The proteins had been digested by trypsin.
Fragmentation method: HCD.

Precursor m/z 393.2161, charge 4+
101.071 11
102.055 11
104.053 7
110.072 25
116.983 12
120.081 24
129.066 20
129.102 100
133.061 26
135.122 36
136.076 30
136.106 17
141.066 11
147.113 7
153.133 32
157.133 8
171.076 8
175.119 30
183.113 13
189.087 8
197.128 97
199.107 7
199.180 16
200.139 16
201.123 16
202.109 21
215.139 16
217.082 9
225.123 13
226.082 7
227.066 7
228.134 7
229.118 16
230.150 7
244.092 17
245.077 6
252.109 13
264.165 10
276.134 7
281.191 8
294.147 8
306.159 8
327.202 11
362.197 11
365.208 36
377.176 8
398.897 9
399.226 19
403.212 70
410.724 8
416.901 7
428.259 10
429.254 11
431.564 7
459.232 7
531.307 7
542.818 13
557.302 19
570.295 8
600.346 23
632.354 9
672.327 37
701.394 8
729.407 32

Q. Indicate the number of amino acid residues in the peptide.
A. 13 residues long.

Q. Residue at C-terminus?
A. R, that is, arginine.

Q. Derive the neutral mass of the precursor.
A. The value is 1568.835 Da, the product of (m/z − 1.00728) and 4.

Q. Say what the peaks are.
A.
- 101.071: Q immonium
- 102.055: a1
- 104.053: M immonium
- 175.119: y1
- 202.109: y3++
- 215.139: a2
- 225.123: b2-H2O
- 306.159: y2
- 327.202: int(KPT)
- 365.208: y6++
- 403.212: y3
- 429.254: y7++
- 531.307: y4
- 542.818: y9++
- 632.354: y5
- 729.407: y6

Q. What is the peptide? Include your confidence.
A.
* ELDQNLKPTKPMR, almost certain

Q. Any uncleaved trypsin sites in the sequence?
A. None present.

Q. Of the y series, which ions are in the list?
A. y1, y2, y3, y4, y5, y6, y7 and y9.